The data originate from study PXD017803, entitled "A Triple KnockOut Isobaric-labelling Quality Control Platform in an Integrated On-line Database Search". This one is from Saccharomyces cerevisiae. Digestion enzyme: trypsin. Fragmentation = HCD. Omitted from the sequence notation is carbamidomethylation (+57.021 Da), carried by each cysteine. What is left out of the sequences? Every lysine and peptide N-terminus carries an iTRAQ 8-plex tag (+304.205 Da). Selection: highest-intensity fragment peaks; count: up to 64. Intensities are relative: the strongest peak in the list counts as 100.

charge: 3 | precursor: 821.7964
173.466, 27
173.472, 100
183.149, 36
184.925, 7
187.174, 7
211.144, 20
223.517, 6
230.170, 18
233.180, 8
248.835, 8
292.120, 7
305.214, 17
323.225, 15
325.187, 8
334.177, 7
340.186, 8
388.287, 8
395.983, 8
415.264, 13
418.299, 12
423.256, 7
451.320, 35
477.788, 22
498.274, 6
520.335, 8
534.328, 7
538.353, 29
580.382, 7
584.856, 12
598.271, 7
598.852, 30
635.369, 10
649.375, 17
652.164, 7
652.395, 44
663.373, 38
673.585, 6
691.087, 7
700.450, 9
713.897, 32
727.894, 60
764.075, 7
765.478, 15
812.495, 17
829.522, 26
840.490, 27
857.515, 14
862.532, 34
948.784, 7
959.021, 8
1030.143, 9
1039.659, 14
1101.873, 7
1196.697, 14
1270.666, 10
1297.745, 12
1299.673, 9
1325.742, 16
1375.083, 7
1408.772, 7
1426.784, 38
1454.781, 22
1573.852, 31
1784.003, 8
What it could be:
  ERGPIPIEEEFPLNSK (0.99)
Molecular formula: C97[13C]14H179N27[15N]2O33 | Calculated mass: 2462.3630 Da | Explained intensity: 50% | Observed mass: 2462.367 Da
Peak labels: 305.214 (intact tag), 325.187 (internal PLN), 340.186 (internal PIE), 423.256 (y5-NH3++), 451.320 (y1+), 477.788 (b6++), 520.335 (y2-H2O+), 534.328 (b7++), 538.353 (y2+), 598.271 (internal PIEEE), 598.852 (b8++), 635.369 (y3-NH3+), 652.395 (y3+), 663.373 (b9++), 727.894 (b10++), 765.478 (y4+), 829.522 (a5+), 840.490 (b5-NH3+), 857.515 (b5+), 862.532 (y5+), 1196.697 (b8+), 1297.745 (a9+), 1325.742 (b9+), 1426.784 (a10+), 1454.781 (b10+)